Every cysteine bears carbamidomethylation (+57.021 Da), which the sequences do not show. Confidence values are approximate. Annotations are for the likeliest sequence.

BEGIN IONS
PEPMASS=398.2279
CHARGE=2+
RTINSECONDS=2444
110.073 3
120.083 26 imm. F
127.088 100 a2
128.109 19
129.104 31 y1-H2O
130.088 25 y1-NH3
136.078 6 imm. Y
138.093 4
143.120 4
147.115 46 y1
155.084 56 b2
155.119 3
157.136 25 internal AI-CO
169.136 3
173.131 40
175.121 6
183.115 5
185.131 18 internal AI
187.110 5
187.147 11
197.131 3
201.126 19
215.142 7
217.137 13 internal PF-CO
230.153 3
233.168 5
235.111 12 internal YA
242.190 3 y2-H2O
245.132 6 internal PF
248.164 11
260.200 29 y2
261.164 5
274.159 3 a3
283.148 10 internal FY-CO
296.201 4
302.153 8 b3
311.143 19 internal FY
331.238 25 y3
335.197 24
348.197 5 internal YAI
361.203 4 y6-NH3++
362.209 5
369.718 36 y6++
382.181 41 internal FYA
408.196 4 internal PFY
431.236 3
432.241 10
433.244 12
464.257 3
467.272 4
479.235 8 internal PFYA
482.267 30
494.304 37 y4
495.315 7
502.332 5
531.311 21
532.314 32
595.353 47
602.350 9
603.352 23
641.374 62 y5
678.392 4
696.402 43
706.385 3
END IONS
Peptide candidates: {"GPFYAIK": "99%"}
Mods: none
Calculated mass: 794.4327 Da
Precursor error: +10.8 ppm
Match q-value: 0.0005
Protein: Flavocytochrome c (CKN69_03050, A0A5F0MG62)
Measured neutral mass: 794.441 Da
Order not shown by the fragments: none
Likely also present: VTLFSTK (2+, m/z 398.24): b2 201.126, y2 248.164, y3 335.197, y4 482.267, y5 595.353, y6 696.402

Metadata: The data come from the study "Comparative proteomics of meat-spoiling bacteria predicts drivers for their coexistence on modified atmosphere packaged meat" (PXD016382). The sample: material: bacterial cells; medium: meat simulation medium; time: exponential growth phase. The proteins underwent trypsin digestion. MS instrument: Q Exactive HF-X | fragmentation: HCD.